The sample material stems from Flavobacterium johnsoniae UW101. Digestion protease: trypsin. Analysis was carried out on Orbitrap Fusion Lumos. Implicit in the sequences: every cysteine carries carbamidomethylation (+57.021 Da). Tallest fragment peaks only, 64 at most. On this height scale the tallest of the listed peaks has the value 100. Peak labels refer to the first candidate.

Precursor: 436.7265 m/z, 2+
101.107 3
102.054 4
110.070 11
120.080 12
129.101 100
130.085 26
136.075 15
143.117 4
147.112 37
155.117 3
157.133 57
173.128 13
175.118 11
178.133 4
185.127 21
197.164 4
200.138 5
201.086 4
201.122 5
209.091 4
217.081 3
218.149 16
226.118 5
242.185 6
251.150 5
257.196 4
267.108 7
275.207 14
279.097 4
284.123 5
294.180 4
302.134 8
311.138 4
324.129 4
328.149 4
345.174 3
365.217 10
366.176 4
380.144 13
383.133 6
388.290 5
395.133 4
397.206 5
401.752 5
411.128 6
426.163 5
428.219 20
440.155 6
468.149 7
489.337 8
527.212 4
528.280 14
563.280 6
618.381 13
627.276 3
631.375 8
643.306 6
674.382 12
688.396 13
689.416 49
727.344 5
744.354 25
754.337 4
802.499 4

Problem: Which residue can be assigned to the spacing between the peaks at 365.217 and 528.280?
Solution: The residue mass of tyrosine (Y) is 163.063, which matches the gap of 163.063.

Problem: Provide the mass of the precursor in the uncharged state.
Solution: The expression (m/z − 1.00728) × 2 evaluates to 871.438 Da.

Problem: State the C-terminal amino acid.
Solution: Lysine [K].

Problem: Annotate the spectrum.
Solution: 129.101 [y1-H2O]; 147.112 [y1]; 130.085 [y1-NH3]; 744.354 [y6]; 218.149 [y2]; 136.075 [imm(Y)]; 528.280 [y4]; 380.144 [internal TDY]; 120.080 [imm(F)]; 365.217 [y3]; 643.306 [y5]; 201.122 [y2-NH3]; 426.163 [internal DYF]; 200.138 [y2-H2O]; 527.212 [internal TDYF]; 328.149 [b3-NH3]; 101.107 [a1]; 345.174 [b3]

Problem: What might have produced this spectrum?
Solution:
1. KTDYFAK: 0.99

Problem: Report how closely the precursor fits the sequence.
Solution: The computed m/z is 436.7293; the error is therefore -6.3 ppm.